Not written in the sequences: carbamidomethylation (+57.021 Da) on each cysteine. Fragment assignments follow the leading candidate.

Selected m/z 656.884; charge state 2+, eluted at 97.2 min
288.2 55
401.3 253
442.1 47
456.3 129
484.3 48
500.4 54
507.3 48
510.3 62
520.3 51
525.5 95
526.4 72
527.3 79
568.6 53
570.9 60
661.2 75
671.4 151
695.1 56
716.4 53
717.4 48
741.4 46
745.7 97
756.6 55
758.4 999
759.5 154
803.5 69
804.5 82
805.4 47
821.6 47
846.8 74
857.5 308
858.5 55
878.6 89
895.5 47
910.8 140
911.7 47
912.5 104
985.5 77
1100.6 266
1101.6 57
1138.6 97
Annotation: {"y2": 288.2, "y3": 401.3, "y4": 500.4, "y6": 671.4, "y7": 758.4, "y8": 857.5, "y9": 985.5, "y10": 1100.6, "b4": 456.3, "b9": 912.5, "b11": 1138.6, "y7-NH3": 741.4, "y9-H2O²⁺": 484.3, "b9-NH3": 895.5, "a5": 527.3, "y7 M+1": 759.5, "y8 M+1": 858.5, "y10 M+1": 1101.6}
Match: VLDQVSNGVLIR - 99%
Mods: none
Calculated monoisotopic mass: 1311.7510 Da
Matched intensity: 67%
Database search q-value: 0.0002
Stretches of unproven order: V1-L2, N7-G8

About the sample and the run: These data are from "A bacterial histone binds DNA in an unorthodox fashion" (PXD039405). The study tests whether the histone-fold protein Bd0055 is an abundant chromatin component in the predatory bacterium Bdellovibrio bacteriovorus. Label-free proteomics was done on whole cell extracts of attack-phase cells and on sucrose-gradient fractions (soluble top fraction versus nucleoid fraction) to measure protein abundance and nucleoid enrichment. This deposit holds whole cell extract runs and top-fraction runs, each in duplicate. Experimental condition: organism: Bdellovibrio bacteriovorus; material: cells; extract: sucrose gradient top fraction (soluble cytosolic proteins); method: LTQ Orbitrap Velos, CID, 120 min stepped gradient. Protein digestion was performed with trypsin. Fragmentation by CID. Fragment masses are of low resolution, good to about 0.5 m/z.